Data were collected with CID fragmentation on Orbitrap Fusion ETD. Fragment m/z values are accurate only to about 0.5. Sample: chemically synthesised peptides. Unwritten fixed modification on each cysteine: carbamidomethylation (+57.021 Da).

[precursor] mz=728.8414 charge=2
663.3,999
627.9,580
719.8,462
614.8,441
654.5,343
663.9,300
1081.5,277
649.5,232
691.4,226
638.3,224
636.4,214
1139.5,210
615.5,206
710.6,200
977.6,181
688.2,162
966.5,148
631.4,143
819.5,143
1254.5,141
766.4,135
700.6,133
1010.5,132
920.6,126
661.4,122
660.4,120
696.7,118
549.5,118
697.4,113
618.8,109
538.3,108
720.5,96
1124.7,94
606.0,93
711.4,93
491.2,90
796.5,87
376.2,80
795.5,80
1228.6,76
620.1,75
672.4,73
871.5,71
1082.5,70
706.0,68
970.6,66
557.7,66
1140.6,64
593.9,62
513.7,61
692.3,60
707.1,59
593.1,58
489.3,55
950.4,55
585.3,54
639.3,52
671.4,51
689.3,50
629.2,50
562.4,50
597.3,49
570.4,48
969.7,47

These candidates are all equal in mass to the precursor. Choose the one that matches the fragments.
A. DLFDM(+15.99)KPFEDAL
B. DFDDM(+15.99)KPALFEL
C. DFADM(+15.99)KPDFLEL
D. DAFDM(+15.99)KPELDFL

A

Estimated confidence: 0.99
Peak assignments: 663.3 [b11 2+], 627.9 [b10 2+], 719.8 [precursor-H2O 2+], 614.8 [y10 2+], 654.5 [b11-H2O 2+], 1081.5 [y9], 691.4 [y6], 638.3 [b5], 1139.5 [b9], 966.5 [y8], 819.5 [y7], 1254.5 [b10], 766.4 [b6], 1010.5 [b8], 606.0 [y10-H2O 2+], 491.2 [b4], 376.2 [b3], 1228.6 [y10], 620.1 [b5-H2O], 1082.5 [y9 isotope], 1140.6 [b9 isotope], 692.3 [y6 isotope], 639.3 [b5 isotope], 671.4 [y11 2+]